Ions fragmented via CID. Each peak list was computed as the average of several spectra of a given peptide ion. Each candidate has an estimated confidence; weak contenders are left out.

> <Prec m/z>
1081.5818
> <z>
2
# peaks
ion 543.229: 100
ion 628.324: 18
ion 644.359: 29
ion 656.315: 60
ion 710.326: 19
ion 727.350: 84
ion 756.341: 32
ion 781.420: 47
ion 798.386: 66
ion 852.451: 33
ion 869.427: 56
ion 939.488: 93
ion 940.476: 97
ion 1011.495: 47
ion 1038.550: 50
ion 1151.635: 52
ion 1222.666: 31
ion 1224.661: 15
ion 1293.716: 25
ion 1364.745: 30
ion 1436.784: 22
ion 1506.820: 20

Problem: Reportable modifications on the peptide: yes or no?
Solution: None to report.

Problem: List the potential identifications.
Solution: DQLADIAAAAALVSAHALDAVR
Confidence: 99%

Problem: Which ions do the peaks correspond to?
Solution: 543.229 (b5); 628.324 (a6); 644.359 (y6); 656.315 (b6); 710.326 (b7-NH3); 727.350 (b7); 781.420 (y7); 798.386 (b8); 852.451 (y8); 869.427 (b9); 939.488 (y9); 940.476 (b10); 1011.495 (b11); 1038.550 (y10); 1151.635 (y11); 1222.666 (y12); 1293.716 (y13); 1364.745 (y14); 1506.820 (y16)

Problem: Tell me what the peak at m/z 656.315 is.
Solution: The identity of the m/z 656.315 peak is b6: the first 6 residues (DQLADI), charge 1+.

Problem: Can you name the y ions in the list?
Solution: y6, y7, y8, y9, y10, y11, y12, y13, y14 and y16.